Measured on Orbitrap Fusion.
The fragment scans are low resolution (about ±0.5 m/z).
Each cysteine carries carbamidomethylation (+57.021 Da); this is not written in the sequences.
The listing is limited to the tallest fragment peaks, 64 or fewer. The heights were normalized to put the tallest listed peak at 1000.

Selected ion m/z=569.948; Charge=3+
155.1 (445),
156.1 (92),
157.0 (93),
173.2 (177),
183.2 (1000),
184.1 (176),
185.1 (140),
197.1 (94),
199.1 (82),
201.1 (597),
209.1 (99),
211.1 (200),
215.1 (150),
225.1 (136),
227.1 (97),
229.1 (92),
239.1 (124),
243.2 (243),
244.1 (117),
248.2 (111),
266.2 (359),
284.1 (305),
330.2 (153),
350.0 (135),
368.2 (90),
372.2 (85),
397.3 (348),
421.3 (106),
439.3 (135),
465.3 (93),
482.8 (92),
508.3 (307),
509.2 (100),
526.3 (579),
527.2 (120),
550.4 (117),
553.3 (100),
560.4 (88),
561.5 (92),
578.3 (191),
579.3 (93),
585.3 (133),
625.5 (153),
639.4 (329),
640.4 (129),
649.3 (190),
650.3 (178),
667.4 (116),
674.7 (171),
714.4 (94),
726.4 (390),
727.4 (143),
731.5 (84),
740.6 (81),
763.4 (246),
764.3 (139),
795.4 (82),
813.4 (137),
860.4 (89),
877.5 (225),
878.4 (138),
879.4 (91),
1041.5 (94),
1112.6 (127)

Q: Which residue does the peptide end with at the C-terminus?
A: Lysine, K.

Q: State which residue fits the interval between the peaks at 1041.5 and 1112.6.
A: A residue mass of 71.0, that of alanine (A), matches the observed gap of 71.1.

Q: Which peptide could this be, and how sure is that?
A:
- EVETHANNSSIELEK[+8.0142] (0.99)

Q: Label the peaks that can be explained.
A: 155.1 [y1]; 284.1 [y2]; 397.3 [y3]; 199.1 [y3^2]; 526.3 [y4]; 639.4 [y5]; 726.4 [y6]; 813.4 [y7]; 1041.5 [y9]; 1112.6 [y10]; 625.5 [y11^2]; 740.6 [y13^2]; 229.1 [b2]; 266.2 [y2-H2O]; 508.3 [y4-H2O]; 211.1 [b2-H2O]; 578.3 [b5-H2O]; 649.3 [b6-H2O]; 763.4 [b7-H2O]; 439.3 [b8-H2O^2]; 482.8 [b9-H2O^2]; 201.1 [a2]; 330.2 [a3]; 527.2 [y4 isotope]; 579.3 [b5-H2O isotope]; 640.4 [y5 isotope]; 727.4 [y6 isotope]; 764.3 [b7-H2O isotope]